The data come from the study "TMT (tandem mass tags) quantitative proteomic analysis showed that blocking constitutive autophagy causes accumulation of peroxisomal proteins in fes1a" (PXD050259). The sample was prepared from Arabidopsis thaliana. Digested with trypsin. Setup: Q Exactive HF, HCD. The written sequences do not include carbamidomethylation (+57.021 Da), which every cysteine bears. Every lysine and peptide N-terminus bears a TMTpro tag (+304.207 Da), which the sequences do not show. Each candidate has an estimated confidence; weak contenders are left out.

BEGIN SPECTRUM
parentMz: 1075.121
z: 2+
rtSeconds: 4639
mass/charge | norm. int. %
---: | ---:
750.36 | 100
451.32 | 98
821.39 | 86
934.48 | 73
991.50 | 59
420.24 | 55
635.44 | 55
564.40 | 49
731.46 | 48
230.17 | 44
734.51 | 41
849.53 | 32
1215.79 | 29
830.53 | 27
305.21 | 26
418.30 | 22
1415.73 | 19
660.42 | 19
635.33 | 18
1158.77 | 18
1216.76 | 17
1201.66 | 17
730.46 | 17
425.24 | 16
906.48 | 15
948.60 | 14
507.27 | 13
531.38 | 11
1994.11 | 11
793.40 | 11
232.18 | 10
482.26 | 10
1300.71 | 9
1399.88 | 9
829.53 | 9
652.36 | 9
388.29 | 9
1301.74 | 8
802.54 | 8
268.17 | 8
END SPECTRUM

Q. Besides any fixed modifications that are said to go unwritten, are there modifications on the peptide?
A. Negative.

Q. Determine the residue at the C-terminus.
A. The residue is lysine (K).

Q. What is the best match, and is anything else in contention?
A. DSQDALGPLVDVALK (firm)

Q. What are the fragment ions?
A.
- int LGP, 268.17
- cleaved tag, 305.21
- b1, 420.24
- int PLVD, 425.24
- y1, 451.32
- b2, 507.27
- y2, 564.40
- b3, 635.33
- y3, 635.44
- y4, 734.51
- b4, 750.36
- a5, 793.40
- b5, 821.39
- y5, 849.53
- a6, 906.48
- b6, 934.48
- y6, 948.60
- b7, 991.50
- b10, 1300.71
- y11, 1399.88
- b11, 1415.73

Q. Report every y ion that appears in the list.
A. y1, y2, y3, y4, y5, y6 and y11.

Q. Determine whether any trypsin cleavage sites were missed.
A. No missed sites.